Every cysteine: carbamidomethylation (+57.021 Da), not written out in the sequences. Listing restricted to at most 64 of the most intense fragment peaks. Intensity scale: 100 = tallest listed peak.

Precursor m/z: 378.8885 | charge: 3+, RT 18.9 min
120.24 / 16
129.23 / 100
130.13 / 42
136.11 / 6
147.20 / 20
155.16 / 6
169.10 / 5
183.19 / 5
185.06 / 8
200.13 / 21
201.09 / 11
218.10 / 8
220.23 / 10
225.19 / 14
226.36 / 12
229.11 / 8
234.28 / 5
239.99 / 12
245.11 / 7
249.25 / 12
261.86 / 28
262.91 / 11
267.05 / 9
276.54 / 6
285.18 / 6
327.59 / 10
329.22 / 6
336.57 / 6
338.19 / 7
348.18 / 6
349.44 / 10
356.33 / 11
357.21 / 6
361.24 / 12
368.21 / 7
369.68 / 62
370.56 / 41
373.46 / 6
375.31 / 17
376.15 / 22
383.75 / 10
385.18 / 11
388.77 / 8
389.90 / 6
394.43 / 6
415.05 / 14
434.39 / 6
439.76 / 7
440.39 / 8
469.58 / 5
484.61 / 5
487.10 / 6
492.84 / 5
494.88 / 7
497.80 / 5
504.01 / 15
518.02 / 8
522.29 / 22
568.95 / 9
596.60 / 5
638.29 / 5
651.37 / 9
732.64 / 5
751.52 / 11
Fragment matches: 147.20: y1+ +K | 375.31: y3+ +LD | 522.29: y4+ +F | 651.37: y5+ +E | 376.15: y6++ +V | 439.76: y7++ +K | 504.01: y9++ +GA | 385.18: b4+ | 245.11: y2-NH3+ | 169.10: b2-NH3+ | 368.21: b4-NH3+ | 229.11: a3+ | 129.23: b3++ or y1-H2O+ | 261.86: y4++ or y2+
Possible peptides:
1. KGAKVEFLDK	99%
PTMs: none; Theoretical neutral mass: 1133.6445 Da; Error: -0.7 ppm; Intensity explained: 34%; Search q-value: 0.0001; Neutral mass: 1133.644 Da; Residues whose order the peaks leave open: G2-A3, L8-D9

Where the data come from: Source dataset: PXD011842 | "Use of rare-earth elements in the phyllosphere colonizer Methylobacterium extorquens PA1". The sample was prepared from Methylorubrum extorquens PA1. The sample: strain: PA1; material: bacterial cells; setting: in planta (Arabidopsis thaliana phyllosphere). Digestion of the proteins employed trypsin. The fragmentation method was HCD, and the measurements were made on Orbitrap Fusion. Fragment m/z values are accurate only to about 0.5.